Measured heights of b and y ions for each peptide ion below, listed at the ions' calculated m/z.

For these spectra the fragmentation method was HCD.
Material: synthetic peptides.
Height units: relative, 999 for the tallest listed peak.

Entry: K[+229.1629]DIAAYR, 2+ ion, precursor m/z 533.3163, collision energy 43
<peaks>
175.1190 | 869 <y1>
329.2103 | 60 <b4(2+)>
338.1823 | 100 <y2>
409.2194 | 70 <y3>
473.2921 | 999 <b2>
480.2565 | 80 <y4>
586.3762 | 460 <b3>
593.3406 | 979 <y5>
657.4133 | 470 <b4>
728.4504 | 310 <b5>
</peaks>

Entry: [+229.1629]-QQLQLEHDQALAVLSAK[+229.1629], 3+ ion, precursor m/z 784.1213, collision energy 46
<peaks>
358.2288 | 430 <b1>
376.2757 | 509 <y1>
447.3128 | 280 <y2>
486.2874 | 899 <b2>
534.3448 | 460 <y3>
553.8114 | 110 <b7(2+)>
599.3714 | 579 <b3>
611.3249 | 400 <b8(2+)>
647.4290 | 260 <y4>
675.3542 | 120 <b9(2+)>
710.8727 | 70 <b10(2+)>
727.4300 | 999 <b4>
746.4974 | 120 <y5>
817.5345 | 90 <y6>
840.5141 | 350 <b5>
930.6185 | 20 <y7>
952.5256 | 40 <b15(2+)>
969.5566 | 390 <b6>
</peaks>

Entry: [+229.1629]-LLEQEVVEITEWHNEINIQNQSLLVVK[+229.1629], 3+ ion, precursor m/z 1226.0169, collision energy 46
<peaks>
343.2543 | 300 <b1>
344.2520 | 20 <y4(2+)>
376.2757 | 290 <y1>
456.3383 | 220 <b2>
475.3441 | 250 <y2>
574.4125 | 140 <y3>
585.3809 | 360 <b3>
687.4966 | 90 <y4>
713.4395 | 320 <b4>
800.5807 | 40 <y5>
842.4821 | 999 <b5>
887.6127 | 40 <y6>
941.5505 | 649 <b6>
975.5121 | 30 <b14(2+)>
1040.0334 | 20 <b15(2+)>
1040.6189 | 370 <b7>
1169.6615 | 420 <b8>
1282.7456 | 120 <b9>
1383.7932 | 50 <b10>
1512.8358 | 50 <b11>
</peaks>

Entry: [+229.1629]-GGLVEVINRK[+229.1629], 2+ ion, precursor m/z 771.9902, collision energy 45
<peaks>
287.1917 | 180 <b1>
344.2131 | 460 <b2>
376.2757 | 589 <y1>
429.7898 | 30 <y5(2+)>
457.2972 | 649 <b3>
532.3768 | 70 <y2>
556.3656 | 410 <b4>
584.3560 | 20 <b9(2+)>
646.4198 | 70 <y3>
685.4082 | 999 <b5>
759.5038 | 60 <y4>
784.4766 | 390 <b6>
858.5723 | 160 <y5>
897.5607 | 130 <b7>
987.6149 | 90 <y6>
1011.6036 | 120 <b8>
1086.6832 | 80 <y7>
1167.7047 | 20 <b9>
1199.7673 | 30 <y8>
1256.7888 | 40 <y9>
</peaks>

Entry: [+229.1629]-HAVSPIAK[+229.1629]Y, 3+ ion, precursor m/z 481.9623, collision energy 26
<peaks>
182.0812 | 80 <y1>
219.6367 | 30 <b2(2+)>
269.1710 | 40 <b3(2+)>
312.6870 | 170 <b4(2+)>
361.2133 | 260 <b5(2+)>
367.2291 | 70 <b1>
410.7601 | 280 <y5(2+)>
417.7554 | 90 <b6(2+)>
438.2662 | 220 <b2>
453.2740 | 50 <b7(2+)>
454.2762 | 80 <y6(2+)>
537.3347 | 340 <b3>
539.3391 | 380 <y2>
610.3762 | 999 <y3>
624.3667 | 649 <b4>
631.9029 | 60 <b8(2+)>
723.4603 | 170 <y4>
820.5130 | 250 <y5>
834.5035 | 40 <b6>
907.5450 | 50 <y6>
</peaks>

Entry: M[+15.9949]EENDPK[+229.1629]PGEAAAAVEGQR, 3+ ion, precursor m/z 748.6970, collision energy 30
<peaks>
175.1190 | 90 <y1>
277.0853 | 230 <b2>
360.1990 | 100 <y3>
406.1279 | 140 <b3>
489.2416 | 90 <y4>
520.1708 | 30 <b4>
545.2578 | 120 <b7(2+)>
578.2913 | 190 <y12(2+)>
588.3100 | 90 <y5>
635.1978 | 160 <b5>
659.3471 | 140 <y6>
730.3842 | 220 <y7>
756.9202 | 70 <y13(2+)>
801.4213 | 200 <y8>
805.4466 | 999 <y14(2+)>
862.9601 | 110 <y15(2+)>
872.4584 | 200 <y9>
919.9816 | 140 <y16(2+)>
984.5028 | 180 <y17(2+)>
1001.5010 | 50 <y10>
1058.5225 | 90 <y11>
1089.5084 | 90 <b7>
1155.5753 | 559 <y12>
</peaks>

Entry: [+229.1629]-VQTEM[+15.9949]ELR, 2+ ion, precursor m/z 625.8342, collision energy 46
<peaks>
175.1190 | 999 <y1>
288.2030 | 809 <y2>
329.2386 | 480 <b1>
417.2456 | 100 <y3>
457.2972 | 410 <b2>
558.3448 | 290 <b3>
687.3875 | 460 <b4>
834.4229 | 20 <b5>
</peaks>

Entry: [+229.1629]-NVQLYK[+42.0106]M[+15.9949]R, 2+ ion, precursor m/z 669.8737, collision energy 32
<peaks>
175.1190 | 829 <y1>
322.1544 | 50 <y2>
344.2131 | 999 <b1>
443.2816 | 549 <b2>
492.2599 | 40 <y3>
509.3002 | 80 <b6(2+)>
571.3401 | 589 <b3>
582.8179 | 10 <b7(2+)>
655.3232 | 70 <y4>
684.4242 | 490 <b4>
768.4073 | 50 <y5>
847.4875 | 300 <b5>
896.4658 | 70 <y6>
995.5342 | 50 <y7>
1017.5930 | 220 <b6>
1164.6284 | 40 <b7>
</peaks>

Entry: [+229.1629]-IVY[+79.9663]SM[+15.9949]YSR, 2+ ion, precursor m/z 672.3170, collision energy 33
<peaks>
175.1190 | 839 <y1>
262.1510 | 460 <y2>
343.2543 | 999 <b1>
425.2143 | 280 <y3>
442.3227 | 400 <b2>
572.2497 | 20 <y4>
659.2817 | 30 <y5>
685.3524 | 180 <b3>
772.3844 | 180 <b4>
902.3114 | 50 <y6>
919.4198 | 150 <b5>
1001.3798 | 160 <y7>
1082.4832 | 50 <b6>
1169.5151 | 80 <b7>
</peaks>

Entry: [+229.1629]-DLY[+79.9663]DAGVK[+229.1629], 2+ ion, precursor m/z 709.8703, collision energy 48
<peaks>
345.1971 | 999 <b1>
376.2757 | 879 <y1>
458.2812 | 310 <b2>
475.3441 | 80 <y2>
532.3656 | 160 <y3>
603.4027 | 260 <y4>
701.3109 | 80 <b3>
816.3378 | 300 <b4>
887.3749 | 50 <b5>
944.3964 | 100 <b6>
</peaks>

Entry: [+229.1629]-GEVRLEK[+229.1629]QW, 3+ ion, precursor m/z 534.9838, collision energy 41
<peaks>
205.0972 | 150 <y1>
287.1917 | 160 <b1>
333.1557 | 30 <y2>
336.2055 | 170 <b4(2+)>
416.2343 | 999 <b2>
457.2689 | 150 <b6(2+)>
515.3027 | 430 <b3>
594.3585 | 599 <y7(2+)>
635.8978 | 70 <b7(2+)>
658.8798 | 40 <y8(2+)>
671.4038 | 30 <b4>
690.4136 | 240 <y3>
819.4562 | 170 <y4>
913.5305 | 260 <b6>
932.5403 | 260 <y5>
</peaks>

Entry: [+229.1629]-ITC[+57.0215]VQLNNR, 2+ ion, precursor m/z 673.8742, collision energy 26
<peaks>
175.1190 | 210 <y1>
343.2543 | 579 <b1>
403.2048 | 70 <y3>
444.3019 | 150 <b2>
516.2889 | 60 <y4>
604.3326 | 190 <b3>
644.3475 | 130 <y5>
703.4010 | 270 <b4>
743.4158 | 100 <y6>
831.4596 | 410 <b5>
903.4465 | 170 <y7>
944.5436 | 240 <b6>
1004.4942 | 999 <y8>
1058.5865 | 140 <b7>
1172.6295 | 230 <b8>
</peaks>

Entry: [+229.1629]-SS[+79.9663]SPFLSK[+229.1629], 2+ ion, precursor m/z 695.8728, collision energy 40
<peaks>
317.2022 | 739 <b1>
376.2757 | 809 <y1>
410.7601 | 30 <y5(2+)>
463.3078 | 999 <y2>
484.2006 | 100 <b2>
571.2326 | 30 <b3>
576.3918 | 450 <y3>
723.4603 | 160 <y4>
815.3538 | 20 <b5>
820.5130 | 709 <y5>
907.5450 | 300 <y6>
928.4379 | 20 <b6>
</peaks>